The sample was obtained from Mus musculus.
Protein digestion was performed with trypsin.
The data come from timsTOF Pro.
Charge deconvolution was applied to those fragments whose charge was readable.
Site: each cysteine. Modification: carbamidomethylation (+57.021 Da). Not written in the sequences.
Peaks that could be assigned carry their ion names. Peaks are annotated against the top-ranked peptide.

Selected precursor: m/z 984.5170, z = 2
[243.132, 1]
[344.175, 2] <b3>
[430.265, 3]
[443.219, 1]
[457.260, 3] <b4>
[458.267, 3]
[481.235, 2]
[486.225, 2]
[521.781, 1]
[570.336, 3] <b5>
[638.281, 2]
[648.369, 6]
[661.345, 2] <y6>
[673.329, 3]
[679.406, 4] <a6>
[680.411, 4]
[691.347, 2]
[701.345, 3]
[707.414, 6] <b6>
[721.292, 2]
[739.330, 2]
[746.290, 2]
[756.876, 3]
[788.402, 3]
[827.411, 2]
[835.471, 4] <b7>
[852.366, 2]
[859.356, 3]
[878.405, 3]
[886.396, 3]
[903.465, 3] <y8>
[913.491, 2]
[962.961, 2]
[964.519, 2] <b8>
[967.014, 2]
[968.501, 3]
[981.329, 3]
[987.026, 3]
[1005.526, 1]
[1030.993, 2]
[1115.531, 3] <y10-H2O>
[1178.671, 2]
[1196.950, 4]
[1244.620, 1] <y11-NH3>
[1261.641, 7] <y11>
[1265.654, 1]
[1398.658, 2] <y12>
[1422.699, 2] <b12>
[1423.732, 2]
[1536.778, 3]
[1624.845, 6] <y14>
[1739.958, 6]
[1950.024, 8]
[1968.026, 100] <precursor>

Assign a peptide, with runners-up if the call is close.
TEILLHQETIEDIQGTK [99%]

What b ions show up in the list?
b3, b4, b5, b6, b7, b8 and b12.